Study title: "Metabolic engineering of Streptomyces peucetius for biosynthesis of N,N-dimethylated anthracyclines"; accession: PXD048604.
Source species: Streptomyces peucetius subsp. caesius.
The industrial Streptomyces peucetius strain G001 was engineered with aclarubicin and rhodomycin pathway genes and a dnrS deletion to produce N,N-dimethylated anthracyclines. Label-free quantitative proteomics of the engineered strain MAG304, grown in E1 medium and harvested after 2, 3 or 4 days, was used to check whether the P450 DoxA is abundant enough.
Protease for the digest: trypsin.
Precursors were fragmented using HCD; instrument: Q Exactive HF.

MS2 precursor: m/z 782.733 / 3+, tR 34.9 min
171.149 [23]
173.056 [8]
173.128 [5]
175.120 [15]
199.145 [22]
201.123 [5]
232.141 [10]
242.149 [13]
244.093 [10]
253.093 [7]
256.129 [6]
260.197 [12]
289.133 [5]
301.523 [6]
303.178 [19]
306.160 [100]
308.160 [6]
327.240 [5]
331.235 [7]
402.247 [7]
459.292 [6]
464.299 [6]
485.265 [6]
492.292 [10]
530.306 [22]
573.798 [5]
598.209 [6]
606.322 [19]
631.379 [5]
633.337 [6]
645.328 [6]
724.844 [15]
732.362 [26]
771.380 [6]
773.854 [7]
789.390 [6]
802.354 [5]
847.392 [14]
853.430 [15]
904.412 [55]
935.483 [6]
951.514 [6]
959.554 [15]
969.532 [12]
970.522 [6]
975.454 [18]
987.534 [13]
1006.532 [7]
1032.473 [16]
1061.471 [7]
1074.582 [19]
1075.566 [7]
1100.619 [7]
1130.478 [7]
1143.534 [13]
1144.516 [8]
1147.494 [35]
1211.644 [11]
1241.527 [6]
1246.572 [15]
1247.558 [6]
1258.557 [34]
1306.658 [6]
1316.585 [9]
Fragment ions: 904.41 y(9) | 1147.49 y(12) | 732.36 y(7) | 171.15 a(2) | 530.31 y(5) | 199.15 b(2) | 303.18 y(3) | 975.45 y(10) | 1032.47 y(11) | 1246.57 y(13) | 175.12 y(1) | 847.39 y(8) | 987.53 b(9) | 969.53 b(9)-18 | 244.09 DQ internal | 232.14 y(2) | 173.06 DG internal | 402.25 y(4) | 1100.62 b(10) | 1130.48 y(12)-17 | 645.33 y(6) | 970.52 b(9)-17 | 485.27 b(9)-18^2
Suggested sequence: VVITKDETTIVDGAGDSDQVAGR - confident
Formula: C97H164N28O39 | Calculated mass: 2345.1710 Da | Intensity explained: 45% | Backbone bonds with an ion: 15 of 22 | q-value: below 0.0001 | Measured neutral mass: 2345.177 Da | Stretches of unproven order: I3-T9
Likely also present: LAGLHDGTAVATGAALK (2+, m/z 783.44): 242.15 b(3) | 260.20 y(2) | 331.24 y(3) | 459.29 y(5) | 492.29 b(5) | 631.38 y(7) | 959.55 y(11) | 1006.53 b(11) | 1074.58 y(12) | 1211.64 y(13)